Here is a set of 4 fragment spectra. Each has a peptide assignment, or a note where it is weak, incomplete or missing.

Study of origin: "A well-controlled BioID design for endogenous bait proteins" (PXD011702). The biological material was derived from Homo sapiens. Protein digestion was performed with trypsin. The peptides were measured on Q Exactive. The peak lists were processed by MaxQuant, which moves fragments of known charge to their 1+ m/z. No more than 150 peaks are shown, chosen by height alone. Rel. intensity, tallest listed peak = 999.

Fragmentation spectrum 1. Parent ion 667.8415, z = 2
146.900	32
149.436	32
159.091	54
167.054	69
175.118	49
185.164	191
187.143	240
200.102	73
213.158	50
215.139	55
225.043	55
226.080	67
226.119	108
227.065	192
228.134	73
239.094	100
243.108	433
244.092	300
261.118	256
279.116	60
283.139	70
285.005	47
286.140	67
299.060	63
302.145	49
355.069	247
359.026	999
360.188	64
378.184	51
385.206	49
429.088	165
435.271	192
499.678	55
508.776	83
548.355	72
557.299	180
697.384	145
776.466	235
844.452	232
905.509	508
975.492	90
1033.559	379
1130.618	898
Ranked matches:
- IVGDLAQFMVQN (confidence 99%)
Mods: none
Molecular formula: C59H95N15O18S
Calculated monoisotopic mass: 1333.6700 Da
Protein match: Pyruvate carboxylase, mitochondrial (PC, P11498)
Location: 913-924
Organism: Homo sapiens
Observed mass: 1333.668 Da
Peptide ends: one end was not made by the enzyme
Identified fragments:
* 261.12 = y2 +QN
* 360.19 = y3 +V
* 213.16 = b2 +IV
* 385.21 = b4 +GD
* 697.38 = b7 +LAQ
* 844.45 = b8 +F
* 975.49 = b9 +M
* 243.11 = y2-H2O
* 244.09 = y2-NH3
* 185.16 = a2

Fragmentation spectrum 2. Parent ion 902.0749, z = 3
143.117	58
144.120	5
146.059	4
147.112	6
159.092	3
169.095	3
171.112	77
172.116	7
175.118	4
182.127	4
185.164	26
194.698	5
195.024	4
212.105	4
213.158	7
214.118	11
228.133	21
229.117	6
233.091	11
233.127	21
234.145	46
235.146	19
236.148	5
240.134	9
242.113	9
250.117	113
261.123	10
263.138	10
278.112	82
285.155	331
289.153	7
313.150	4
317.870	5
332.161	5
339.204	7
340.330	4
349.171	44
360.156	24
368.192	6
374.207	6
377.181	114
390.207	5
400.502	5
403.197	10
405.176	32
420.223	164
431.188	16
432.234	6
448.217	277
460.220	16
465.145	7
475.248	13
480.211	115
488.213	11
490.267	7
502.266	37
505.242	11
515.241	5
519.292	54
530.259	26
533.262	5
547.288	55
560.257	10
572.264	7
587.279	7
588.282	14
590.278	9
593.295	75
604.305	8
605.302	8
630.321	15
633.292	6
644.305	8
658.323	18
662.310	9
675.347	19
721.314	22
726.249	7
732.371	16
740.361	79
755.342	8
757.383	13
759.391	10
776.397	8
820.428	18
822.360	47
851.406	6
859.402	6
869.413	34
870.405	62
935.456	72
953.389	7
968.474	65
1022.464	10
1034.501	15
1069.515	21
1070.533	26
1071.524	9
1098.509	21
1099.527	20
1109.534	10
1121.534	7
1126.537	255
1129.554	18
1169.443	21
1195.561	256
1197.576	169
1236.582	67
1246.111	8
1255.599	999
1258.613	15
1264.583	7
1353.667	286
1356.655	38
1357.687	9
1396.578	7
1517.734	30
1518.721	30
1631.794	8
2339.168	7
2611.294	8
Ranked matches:
- C(cys)ELSSSVQTDINLPYLTMDSSGPK (confidence 30%)
Observed mass: 2703.203 Da
Identified fragments:
* 147.11 = y1 +K
* 475.25 = y5
* 590.28 = y6 +D
* 721.31 = y7 +M
* 822.36 = y8 +T
* 935.46 = y9 +L
* 1098.51 = y10 +Y
* 1195.56 = y11 +P
* 465.15 = b3 +C(cys)EL
* 726.25 = b6 +SSS
* 1169.44 = b10
* 1396.58 = b12 +IN
* 572.26 = y6-H2O
* 759.39 = y14-H2O 2+
* 195.02 = a1

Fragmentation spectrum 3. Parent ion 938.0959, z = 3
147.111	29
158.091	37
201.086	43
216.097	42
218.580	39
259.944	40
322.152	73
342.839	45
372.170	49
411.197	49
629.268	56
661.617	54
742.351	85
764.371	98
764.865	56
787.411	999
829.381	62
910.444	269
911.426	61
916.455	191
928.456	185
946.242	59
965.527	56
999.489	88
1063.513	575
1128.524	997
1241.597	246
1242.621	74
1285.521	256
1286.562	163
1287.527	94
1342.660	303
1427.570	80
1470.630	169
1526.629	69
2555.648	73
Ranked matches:
- AYHEQLSVAEITNACFEPANQM(ox)VKC (confidence 90%)
Mods: oxidation on M22
Molecular formula: C120H186N32O40S3
Calculated monoisotopic mass: 2811.2666 Da
Observed mass: 2811.266 Da
Peptide ends: one end was not made by the enzyme
Identified fragments:
* 1285.52 = y11
* 1470.63 = y13 +NA
* 372.17 = b3 +AYH
* 629.27 = b5 +EQ
* 742.35 = b6 +L
* 829.38 = b7 +S
* 928.46 = b8 +V
* 999.49 = b9 +A
* 1128.52 = b10 +E
* 1241.60 = b11 +I
* 1342.66 = b12 +T
* 764.37 = b14 2+ +NA
* 910.44 = b8-H2O
* 911.43 = b8-NH3
* 201.09 = int(AE)
* 216.10 = int(TN)
* 411.20 = int(PANQ)

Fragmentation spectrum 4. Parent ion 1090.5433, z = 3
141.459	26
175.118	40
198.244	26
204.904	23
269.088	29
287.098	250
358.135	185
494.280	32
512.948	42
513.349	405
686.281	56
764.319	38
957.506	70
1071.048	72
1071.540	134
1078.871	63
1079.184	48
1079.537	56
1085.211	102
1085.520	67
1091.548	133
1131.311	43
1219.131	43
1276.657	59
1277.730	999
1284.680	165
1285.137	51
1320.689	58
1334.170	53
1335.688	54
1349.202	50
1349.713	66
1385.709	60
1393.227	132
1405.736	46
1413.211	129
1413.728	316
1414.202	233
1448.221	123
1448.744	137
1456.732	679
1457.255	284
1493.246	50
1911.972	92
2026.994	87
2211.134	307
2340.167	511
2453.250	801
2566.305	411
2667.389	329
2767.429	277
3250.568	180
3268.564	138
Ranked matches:
- DGNASGTTLLEALDC(gsh)ILPPTRPTDKPLR (confidence 35%)
Observed mass: 3268.608 Da
Identified fragments:
* 175.12 = y1 +R
* 513.35 = y4 +KPL
* 1277.73 = y11
* 1911.97 = y14 +C(gsh)IL
* 2026.99 = y15 +D
* 2211.13 = y17 +AL
* 2340.17 = y18 +E
* 2453.25 = y19 +L
* 2566.31 = y20 +L
* 2667.39 = y21 +T
* 1413.21 = y23 2+ +GT
* 1456.73 = y24 2+ +S
* 287.10 = b3 +DGN
* 358.14 = b4 +A
* 1448.22 = y24-NH3 2+
* 269.09 = b3-H2O
* 686.28 = b8-H2O